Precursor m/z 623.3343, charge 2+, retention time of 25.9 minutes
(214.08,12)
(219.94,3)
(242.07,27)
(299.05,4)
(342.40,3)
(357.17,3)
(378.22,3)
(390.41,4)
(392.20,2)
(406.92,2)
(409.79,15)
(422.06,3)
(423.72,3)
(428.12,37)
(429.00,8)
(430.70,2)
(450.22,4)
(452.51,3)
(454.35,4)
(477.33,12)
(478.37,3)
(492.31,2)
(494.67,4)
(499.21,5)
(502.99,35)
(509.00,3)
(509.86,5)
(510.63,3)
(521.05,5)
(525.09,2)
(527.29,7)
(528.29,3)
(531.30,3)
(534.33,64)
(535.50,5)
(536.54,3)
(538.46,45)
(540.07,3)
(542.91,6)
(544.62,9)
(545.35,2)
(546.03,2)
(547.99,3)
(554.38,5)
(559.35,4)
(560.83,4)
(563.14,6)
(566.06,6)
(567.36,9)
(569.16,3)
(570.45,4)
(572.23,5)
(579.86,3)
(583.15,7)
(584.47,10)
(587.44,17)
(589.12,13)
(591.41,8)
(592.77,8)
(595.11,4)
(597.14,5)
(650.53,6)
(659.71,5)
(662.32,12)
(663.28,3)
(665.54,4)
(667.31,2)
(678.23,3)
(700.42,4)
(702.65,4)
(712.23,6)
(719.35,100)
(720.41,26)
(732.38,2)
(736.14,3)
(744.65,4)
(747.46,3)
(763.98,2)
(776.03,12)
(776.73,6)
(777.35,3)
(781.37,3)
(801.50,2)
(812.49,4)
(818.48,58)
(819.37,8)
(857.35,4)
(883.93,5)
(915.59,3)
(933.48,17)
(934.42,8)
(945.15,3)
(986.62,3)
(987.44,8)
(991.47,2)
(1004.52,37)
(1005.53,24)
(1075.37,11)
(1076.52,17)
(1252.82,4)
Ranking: {"[Carbamidomethyl]-LAADVGKGSSQR": "80%", "other": "20%"}
What each peak is: 390.41 is y3; 477.33 is y4; 534.33 is y5; 662.32 is y6; 719.35 is y7; 818.48 is y8; 409.79 is y8(2+); 933.48 is y9; 1004.52 is y10; 502.99 is y10(2+); 1075.37 is y11; 538.46 is y11(2+); 242.07 is b2; 428.12 is b4; 527.29 is b5; 584.47 is b6; 987.44 is y10-NH3; 214.08 is a2; 499.21 is a5; 429.00 is b4 13C; 478.37 is y4 13C; 528.29 is b5 13C; 535.50 is y5 13C; 663.28 is y6 13C; 720.41 is y7 13C; 819.37 is y8 13C; 934.42 is y9 13C; 1005.53 is y10 13C

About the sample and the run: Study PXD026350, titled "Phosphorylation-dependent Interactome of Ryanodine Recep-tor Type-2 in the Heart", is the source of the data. The sample analysed here came from Mus musculus. Experimental condition: material: heart ventricle lysate. Digestion: trypsin. The instrument in this experiment was LTQ Orbitrap Discovery; ions were fragmented by CID. Fragment tolerance: 0.5 m/z.